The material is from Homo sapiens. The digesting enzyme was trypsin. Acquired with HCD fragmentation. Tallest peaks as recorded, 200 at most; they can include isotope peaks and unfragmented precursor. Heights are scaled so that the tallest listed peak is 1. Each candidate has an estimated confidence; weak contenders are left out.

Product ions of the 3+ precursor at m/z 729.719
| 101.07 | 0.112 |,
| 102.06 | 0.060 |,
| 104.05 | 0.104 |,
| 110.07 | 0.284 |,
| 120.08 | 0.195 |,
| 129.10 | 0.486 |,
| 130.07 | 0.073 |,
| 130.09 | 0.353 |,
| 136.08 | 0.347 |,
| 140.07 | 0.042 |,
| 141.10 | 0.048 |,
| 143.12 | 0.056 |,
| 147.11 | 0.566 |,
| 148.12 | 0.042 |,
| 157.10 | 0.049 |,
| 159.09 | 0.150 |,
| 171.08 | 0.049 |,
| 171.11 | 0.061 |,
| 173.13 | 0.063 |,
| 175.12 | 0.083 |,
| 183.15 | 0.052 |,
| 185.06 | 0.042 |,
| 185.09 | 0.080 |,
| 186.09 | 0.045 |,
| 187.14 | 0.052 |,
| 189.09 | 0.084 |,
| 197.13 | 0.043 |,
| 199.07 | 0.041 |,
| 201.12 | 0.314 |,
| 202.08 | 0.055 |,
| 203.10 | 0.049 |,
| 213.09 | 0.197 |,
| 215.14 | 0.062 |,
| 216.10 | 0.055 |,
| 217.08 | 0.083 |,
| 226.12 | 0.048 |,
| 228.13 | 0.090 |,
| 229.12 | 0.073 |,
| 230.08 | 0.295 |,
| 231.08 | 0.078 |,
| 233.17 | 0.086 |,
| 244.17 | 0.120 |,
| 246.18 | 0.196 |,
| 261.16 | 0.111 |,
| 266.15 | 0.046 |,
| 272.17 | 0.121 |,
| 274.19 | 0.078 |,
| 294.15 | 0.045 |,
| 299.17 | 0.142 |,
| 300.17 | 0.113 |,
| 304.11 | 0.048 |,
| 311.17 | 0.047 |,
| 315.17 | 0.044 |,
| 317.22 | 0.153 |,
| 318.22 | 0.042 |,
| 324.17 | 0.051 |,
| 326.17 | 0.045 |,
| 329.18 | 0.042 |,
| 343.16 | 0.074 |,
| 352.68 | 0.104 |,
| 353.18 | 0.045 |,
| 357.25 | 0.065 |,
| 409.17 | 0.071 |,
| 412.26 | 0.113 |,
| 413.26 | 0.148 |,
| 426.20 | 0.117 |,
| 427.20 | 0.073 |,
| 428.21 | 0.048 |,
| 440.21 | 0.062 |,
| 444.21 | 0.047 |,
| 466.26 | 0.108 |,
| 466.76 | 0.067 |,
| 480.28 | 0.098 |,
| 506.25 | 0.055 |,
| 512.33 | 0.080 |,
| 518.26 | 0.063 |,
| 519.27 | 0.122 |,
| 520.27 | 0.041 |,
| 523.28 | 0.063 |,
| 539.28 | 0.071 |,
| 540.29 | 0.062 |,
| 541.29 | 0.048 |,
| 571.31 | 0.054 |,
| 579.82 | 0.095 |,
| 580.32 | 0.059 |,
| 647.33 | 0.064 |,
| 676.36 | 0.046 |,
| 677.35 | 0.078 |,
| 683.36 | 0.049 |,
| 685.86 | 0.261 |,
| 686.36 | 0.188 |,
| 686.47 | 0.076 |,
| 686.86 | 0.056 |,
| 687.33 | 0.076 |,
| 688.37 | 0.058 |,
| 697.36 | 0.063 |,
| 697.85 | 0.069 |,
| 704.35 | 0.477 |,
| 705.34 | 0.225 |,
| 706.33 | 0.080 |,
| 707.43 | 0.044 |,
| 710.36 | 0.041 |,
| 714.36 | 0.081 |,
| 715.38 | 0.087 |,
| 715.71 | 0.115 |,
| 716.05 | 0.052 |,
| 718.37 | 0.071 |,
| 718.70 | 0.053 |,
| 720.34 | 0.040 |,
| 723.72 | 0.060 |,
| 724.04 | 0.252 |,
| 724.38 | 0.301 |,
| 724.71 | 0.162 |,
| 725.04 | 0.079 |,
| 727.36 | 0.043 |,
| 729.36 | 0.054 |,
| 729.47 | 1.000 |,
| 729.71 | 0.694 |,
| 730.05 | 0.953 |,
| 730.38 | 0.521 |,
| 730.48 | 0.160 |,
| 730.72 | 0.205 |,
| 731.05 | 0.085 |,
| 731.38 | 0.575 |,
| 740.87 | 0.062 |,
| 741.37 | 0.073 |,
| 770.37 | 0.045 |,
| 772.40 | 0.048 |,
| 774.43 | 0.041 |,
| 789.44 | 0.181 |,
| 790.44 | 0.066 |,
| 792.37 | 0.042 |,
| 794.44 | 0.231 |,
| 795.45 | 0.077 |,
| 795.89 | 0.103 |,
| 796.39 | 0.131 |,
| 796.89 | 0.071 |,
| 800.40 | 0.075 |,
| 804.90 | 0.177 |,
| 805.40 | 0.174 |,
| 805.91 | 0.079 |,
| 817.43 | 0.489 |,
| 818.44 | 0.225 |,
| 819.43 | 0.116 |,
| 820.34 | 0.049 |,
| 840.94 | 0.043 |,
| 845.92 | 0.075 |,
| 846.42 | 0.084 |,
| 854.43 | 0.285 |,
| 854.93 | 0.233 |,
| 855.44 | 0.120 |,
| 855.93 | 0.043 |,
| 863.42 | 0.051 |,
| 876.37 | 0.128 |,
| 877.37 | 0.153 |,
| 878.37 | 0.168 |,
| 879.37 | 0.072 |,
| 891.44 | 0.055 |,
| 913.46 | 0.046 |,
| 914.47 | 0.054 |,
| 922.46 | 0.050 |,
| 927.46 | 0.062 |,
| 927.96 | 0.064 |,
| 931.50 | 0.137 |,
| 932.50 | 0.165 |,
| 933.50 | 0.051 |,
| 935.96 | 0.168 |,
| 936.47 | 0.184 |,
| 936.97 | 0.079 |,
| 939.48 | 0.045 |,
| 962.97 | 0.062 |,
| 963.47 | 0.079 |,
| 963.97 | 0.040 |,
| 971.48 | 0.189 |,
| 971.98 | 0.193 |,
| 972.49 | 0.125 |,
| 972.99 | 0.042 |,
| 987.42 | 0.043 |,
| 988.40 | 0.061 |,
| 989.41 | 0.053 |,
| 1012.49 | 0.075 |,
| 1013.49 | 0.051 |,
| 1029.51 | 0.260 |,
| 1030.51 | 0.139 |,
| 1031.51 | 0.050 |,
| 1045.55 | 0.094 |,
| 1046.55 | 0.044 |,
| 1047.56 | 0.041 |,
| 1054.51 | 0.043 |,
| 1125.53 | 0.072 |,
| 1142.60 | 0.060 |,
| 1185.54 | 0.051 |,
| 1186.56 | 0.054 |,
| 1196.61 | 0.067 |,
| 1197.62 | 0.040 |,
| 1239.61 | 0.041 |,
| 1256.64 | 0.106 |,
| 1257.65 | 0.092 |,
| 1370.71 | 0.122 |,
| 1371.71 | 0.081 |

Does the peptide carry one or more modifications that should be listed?
Yes, it has carbamylation on the N-terminus.

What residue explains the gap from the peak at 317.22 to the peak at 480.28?
The gap amounts to 163.06; the matching residue is tyrosine (Y) at residue mass 163.06.

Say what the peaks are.
101.07 is Q immonium; 110.07 is H immonium; 120.08 is F immonium; 129.10 is y1-H2O; 130.09 is y1-NH3; 136.08 is Y immonium; 143.12 is int. GL-CO; 147.11 is y1; 148.12 is y1 isotope; 171.11 is int. GL; 185.09 is int. PD-CO; 186.09 is int. QG; 201.12 is int. DL-CO; 213.09 is int. PD; 216.10 is int. SQ; 228.13 is int. LN; 229.12 is int. DL; 246.18 is y2; 299.17 is int. QGL; 315.17 is int. SQV; 317.22 is y3; 318.22 is y3 isotope; 324.17 is b5++; 326.17 is int. LPD; 343.16 is int. DLN; 352.68 is b6++; 440.21 is int. PDLN; 466.26 is y8++; 466.76 is y8++ isotope; 480.28 is y4; 506.25 is b9-H2O++; 519.27 is b4; 520.27 is b4 isotope; 523.28 is y9++; 571.31 is y10-NH3++; 579.82 is y10++; 580.32 is y10++ isotope; 647.33 is b5; 676.36 is a6; 677.35 is y12-NH3++; 685.86 is y12++; 686.36 is y12++ isotope; 686.86 is y12++ 2nd isotope; 697.36 is b12++; 697.85 is b12++ isotope; 704.35 is b6; 723.72 is parent-H2O+++; 724.04 is parent-NH3+++; 724.38 is parent-NH3+++ isotope; 724.71 is parent-NH3+++ 2nd isotope; 725.04 is parent-NH3+++ 3rd isotope; 729.71 is parent+++; 730.05 is parent+++ isotope; 730.38 is parent+++ 2nd isotope; 730.72 is parent+++ 3rd isotope; 740.87 is b13++; 741.37 is b13++ isotope; 789.44 is a7; 790.44 is a7 isotope; 794.44 is y7; 795.45 is y7 isotope; 795.89 is b14-H2O++; 796.39 is b14-NH3++; 796.89 is b14-NH3++ isotope; 800.40 is b7-NH3; 804.90 is b14++; 805.40 is b14++ isotope; 805.91 is b14++ 2nd isotope; 817.43 is b7; 818.44 is b7 isotope; 845.92 is b15-NH3++; 846.42 is b15-NH3++ isotope; 854.43 is b15++; 854.93 is b15++ isotope; 855.44 is b15++ 2nd isotope; 855.93 is b15++ 3rd isotope; 927.46 is b16-NH3++; 927.96 is b16-NH3++ isotope; 931.50 is y8; 935.96 is b16++; 936.47 is b16++ isotope; 936.97 is b16++ 2nd isotope; 962.97 is b17-NH3++; 963.47 is b17-NH3++ isotope; 963.97 is b17-NH3++ 2nd isotope; 971.48 is b17++; 971.98 is b17++ isotope; 972.49 is b17++ 2nd isotope; 972.99 is b17++ 3rd isotope; 1012.49 is b9-NH3; 1013.49 is b9-NH3 isotope; 1029.51 is b9; 1030.51 is b9 isotope; 1031.51 is b9 2nd isotope; 1045.55 is y9; 1046.55 is y9 isotope; 1142.60 is b10; 1239.61 is b11-NH3; 1256.64 is b11; 1257.65 is b11 isotope; 1370.71 is y12; 1371.71 is y12 isotope

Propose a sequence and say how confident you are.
{"(carb)-RFTAQGLPDLNHSQVYAVK": "confident, 99%"}

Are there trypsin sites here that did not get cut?
1 skipped, after R1.

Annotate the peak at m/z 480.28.
The peak at m/z 480.28 is the ion y4, which here means the last 4 residues (YAVK), charge 1+.

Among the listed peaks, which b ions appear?
b4, b5, b6, b7, b9, b10, b11, b12, b13, b14, b15, b16 and b17.